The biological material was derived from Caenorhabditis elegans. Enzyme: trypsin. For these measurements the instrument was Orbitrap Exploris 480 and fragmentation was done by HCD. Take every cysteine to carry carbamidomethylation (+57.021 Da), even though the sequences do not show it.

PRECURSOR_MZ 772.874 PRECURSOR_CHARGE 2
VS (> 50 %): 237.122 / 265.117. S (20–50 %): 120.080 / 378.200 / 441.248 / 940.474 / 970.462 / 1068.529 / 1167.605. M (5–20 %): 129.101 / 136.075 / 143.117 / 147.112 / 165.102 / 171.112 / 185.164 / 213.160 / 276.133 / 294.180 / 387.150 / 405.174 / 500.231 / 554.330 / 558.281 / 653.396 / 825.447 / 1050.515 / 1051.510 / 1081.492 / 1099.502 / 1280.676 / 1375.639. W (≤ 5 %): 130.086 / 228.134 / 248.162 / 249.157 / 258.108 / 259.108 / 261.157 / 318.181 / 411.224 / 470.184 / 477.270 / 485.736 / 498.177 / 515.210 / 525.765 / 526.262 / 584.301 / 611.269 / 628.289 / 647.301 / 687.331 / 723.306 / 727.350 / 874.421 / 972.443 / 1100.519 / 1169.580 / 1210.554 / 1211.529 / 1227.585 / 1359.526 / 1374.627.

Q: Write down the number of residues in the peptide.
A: It has 12 residues.

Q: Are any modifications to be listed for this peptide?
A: None.

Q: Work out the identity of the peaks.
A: 120.080 -> Imm-F, 129.101 -> y1-H2O, 130.086 -> y1-NH3, 136.075 -> Imm-Y, 143.117 -> a2, 147.112 -> y1, 171.112 -> b2, 248.162 -> y2, 318.181 -> b3, 411.224 -> y3, 485.736 -> y7++, 687.331 -> y5, 970.462 -> y7, 1081.492 -> y8-H2O, 1099.502 -> y8, 1210.554 -> y9-NH3, 1227.585 -> y9, 1374.627 -> y10, 1375.639 -> y10 iso1

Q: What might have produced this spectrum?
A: AVFQEPWEFYTK (99%)

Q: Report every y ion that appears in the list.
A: y1, y2, y3, y5, y7, y8, y9 and y10.

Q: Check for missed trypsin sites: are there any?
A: Missed cleavages: none.